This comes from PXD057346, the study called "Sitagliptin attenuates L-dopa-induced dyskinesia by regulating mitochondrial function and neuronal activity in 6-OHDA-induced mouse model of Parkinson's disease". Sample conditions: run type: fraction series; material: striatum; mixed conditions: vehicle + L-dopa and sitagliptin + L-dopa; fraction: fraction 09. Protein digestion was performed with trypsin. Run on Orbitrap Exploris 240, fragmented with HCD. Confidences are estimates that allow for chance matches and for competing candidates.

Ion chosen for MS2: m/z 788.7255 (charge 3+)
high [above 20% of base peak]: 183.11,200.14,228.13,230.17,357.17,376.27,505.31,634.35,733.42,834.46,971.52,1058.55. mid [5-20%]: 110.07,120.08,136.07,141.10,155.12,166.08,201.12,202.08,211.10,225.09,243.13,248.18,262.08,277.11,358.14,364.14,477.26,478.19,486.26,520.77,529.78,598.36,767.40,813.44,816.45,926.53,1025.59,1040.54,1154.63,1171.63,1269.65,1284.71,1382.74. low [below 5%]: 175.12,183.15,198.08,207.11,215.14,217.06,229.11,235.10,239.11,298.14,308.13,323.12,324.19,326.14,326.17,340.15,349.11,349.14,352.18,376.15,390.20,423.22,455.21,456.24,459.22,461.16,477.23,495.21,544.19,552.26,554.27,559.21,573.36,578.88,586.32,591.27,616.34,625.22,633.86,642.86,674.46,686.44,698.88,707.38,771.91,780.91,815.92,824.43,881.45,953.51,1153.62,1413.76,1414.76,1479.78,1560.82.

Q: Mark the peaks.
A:
| m/z | ion |
|---|---|
| 376.27 | y1 |
| 505.31 | y2 |
| 634.35 | y3 |
| 733.42 | y4 |
| 834.46 | y5 |
| 971.52 | y6 |
| 486.26 | y6^2 |
| 1058.55 | y7 |
| 529.78 | y7^2 |
| 1171.63 | y8 |
| 586.32 | y8^2 |
| 1284.71 | y9 |
| 642.86 | y9^2 |
| 1413.76 | y10 |
| 707.38 | y10^2 |
| 1560.82 | y11 |
| 780.91 | y11^2 |
| 824.43 | y12^2 |
| 881.45 | y13^2 |
| 228.13 | b2 |
| 357.17 | b3 |
| 456.24 | b4 |
| 616.34 | y3-H2O |
| 816.45 | y5-H2O |
| 953.51 | y6-H2O |
| 477.26 | y6-H2O^2 |
| 1040.54 | y7-H2O |
| 520.77 | y7-H2O^2 |
| 1153.62 | y8-H2O |
| 633.86 | y9-H2O^2 |
| 771.91 | y11-H2O^2 |
| 815.92 | y12-NH3^2 |
| 211.10 | b2-NH3 |
| 340.15 | b3-NH3 |
| 200.14 | a2 |
| 767.40 | precursor-CH4SO^3 |
| 183.11 | int(LS-H2O) |
| 201.12 | int(LS) |
| 202.08 | int(NS) |
| 207.11 | int(SF-CO) |
| 215.14 | int(IE-CO) |
| 225.09 | int(SH) |
| 229.11 | int(EV) |
| 235.10 | int(SF) |
| 239.11 | int(HT) |
| 243.13 | int(IE) |
| 262.08 | int(M(ox)N) |
| 277.11 | int(FE) |
| 308.13 | int(SHT-H2O) |
| 326.14 | int(SHT) |
| 349.11 | int(M(ox)NS) |
| 349.14 | int(NSF) |
| 358.14 | int(EVM(ox)-H2O) |
| 364.14 | int(SFE) |
| 376.15 | int(EVM(ox)) |
| 390.20 | int(FEL) |
| 477.23 | int(SFEL) |
| 478.19 | int(NSFE) |
| 110.07 | Imm-H |
| 120.08 | Imm-F |
| 230.17 | cleaved tag |
| 1414.76 | y10 M+1 |

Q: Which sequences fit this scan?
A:
1) NIEVM(ox)NSFELLSHTVEEK(tmt) (0.99)

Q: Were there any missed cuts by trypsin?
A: Missed cleavages: none.

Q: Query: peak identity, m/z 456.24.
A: It is b4 at m/z 456.24: the first 4 residues (NIEV), charge 1+.

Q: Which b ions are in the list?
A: b2, b3 and b4.